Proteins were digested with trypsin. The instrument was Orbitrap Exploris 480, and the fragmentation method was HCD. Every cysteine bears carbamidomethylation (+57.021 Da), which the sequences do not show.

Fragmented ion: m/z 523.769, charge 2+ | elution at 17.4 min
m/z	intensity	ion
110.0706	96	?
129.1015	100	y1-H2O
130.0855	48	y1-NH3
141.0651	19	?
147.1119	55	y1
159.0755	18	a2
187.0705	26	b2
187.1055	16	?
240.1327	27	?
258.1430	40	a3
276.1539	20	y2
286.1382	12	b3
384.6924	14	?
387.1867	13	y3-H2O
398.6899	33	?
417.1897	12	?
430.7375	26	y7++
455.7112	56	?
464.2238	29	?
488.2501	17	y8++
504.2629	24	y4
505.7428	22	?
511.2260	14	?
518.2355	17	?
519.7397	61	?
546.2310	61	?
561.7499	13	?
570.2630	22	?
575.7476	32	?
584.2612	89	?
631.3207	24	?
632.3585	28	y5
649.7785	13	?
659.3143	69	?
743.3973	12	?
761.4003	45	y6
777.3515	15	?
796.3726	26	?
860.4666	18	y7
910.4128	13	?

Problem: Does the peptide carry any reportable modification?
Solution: No, none.

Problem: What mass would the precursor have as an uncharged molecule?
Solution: Evaluating 2 × (m/z − 1.00728) gives 1045.523 Da.

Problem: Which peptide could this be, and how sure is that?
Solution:
1. ADVEKVEEK: 99%

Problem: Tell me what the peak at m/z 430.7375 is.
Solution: The ion y7++ accounts for m/z 430.7375: the last 7 residues (VEKVEEK), charge 2+.

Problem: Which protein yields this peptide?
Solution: Chromodomain-helicase-DNA-binding protein 4 (CHD4, Q14839), residues 1639 to 1647.

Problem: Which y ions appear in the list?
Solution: y1, y2, y4, y5, y6, y7 and y8.

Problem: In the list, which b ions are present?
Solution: b2 and b3.